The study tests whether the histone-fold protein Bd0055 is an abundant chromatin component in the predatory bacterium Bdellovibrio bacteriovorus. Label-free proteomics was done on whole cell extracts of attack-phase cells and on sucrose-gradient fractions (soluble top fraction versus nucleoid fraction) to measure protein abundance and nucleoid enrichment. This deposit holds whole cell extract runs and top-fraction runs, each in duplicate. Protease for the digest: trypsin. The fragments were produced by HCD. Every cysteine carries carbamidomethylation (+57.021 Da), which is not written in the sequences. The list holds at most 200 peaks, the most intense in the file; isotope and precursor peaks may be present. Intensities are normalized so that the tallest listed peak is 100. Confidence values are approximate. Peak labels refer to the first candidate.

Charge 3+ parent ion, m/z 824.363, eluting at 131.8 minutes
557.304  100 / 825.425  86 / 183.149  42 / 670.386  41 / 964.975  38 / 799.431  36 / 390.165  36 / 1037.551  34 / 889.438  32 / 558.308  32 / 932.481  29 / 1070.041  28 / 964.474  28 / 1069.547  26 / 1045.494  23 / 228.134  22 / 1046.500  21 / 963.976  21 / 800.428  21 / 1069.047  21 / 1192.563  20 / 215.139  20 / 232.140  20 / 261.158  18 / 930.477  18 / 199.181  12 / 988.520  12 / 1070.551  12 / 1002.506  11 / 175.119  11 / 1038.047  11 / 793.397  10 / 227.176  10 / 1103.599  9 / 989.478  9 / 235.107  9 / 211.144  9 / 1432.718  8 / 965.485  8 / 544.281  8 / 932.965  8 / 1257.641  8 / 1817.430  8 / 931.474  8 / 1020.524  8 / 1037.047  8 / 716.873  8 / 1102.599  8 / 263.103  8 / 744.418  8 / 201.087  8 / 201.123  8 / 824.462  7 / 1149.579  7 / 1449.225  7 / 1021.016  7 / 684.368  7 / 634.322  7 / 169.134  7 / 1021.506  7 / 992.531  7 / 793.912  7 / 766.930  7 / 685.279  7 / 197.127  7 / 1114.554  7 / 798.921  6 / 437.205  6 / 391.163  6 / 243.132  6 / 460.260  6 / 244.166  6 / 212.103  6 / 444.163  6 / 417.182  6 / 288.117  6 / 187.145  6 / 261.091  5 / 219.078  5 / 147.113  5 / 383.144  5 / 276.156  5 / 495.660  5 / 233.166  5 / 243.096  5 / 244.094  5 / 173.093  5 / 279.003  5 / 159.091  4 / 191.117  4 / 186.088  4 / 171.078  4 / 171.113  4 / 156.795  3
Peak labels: y1 175.12 | y2 232.14 | y5 557.30 | y5 isotope 558.31 | y6 670.39 | y7 799.43 | y7 isotope 800.43 | y8 930.48 | y8 isotope 931.47 | y9 1045.49 | y9 isotope 1046.50 | y10 1192.56
Suggested sequence: GSMNASTDSLEDAFDMELPVEGR (probable)
Theoretical neutral mass: 2470.0628 Da; Bonds covered: 8 of 22; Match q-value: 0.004; Taxon: Bdellovibrio bacteriovorus; Precursor neutral mass: 2470.067 Da; Order taken from the database: G1-A13, P19-E21